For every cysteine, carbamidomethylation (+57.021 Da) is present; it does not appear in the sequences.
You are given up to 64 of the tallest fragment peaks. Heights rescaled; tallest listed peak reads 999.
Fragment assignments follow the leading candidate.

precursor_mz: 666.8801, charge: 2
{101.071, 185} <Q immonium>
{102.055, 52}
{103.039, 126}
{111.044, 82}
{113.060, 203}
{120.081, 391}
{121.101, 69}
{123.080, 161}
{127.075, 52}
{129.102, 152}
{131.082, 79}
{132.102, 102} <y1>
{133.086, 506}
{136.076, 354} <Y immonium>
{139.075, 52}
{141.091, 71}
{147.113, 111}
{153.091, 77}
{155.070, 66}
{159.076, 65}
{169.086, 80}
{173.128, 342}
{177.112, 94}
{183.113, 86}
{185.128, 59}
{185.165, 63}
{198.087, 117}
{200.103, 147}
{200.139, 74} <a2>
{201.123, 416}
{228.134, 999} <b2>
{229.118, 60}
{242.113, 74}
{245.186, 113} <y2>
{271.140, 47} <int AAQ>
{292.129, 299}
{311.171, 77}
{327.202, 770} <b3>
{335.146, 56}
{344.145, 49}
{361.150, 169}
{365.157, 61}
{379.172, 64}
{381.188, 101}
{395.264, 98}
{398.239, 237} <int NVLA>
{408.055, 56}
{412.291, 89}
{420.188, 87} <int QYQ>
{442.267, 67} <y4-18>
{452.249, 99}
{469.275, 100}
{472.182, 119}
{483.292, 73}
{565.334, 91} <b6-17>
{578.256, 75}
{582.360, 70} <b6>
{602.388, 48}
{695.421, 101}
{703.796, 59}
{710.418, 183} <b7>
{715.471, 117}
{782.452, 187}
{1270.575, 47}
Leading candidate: INVLAAQYQSLL
Match confidence: firm, 98%
Alternatives: none
Calculated monoisotopic mass: 1331.7449 Da
Mass error: +0.6 ppm
Intensity explained: 36%
Bond coverage: 6 of 11
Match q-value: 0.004
Protein's organism: Homo sapiens
Specificity: one end was not made by the enzyme
Order not shown by the fragments: I1-N2, L4-A6, Y8-S10

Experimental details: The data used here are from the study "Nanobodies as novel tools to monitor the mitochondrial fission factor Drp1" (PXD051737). The sample material stems from Homo sapiens. The sample: strain: U2OS; material: cell lysate pull-down (bound fraction); extract: nanotrap immunoprecipitation. The sample was digested using trypsin. The peptides were measured on Q Exactive HF. Charge deconvolution was applied to those fragments whose charge was readable.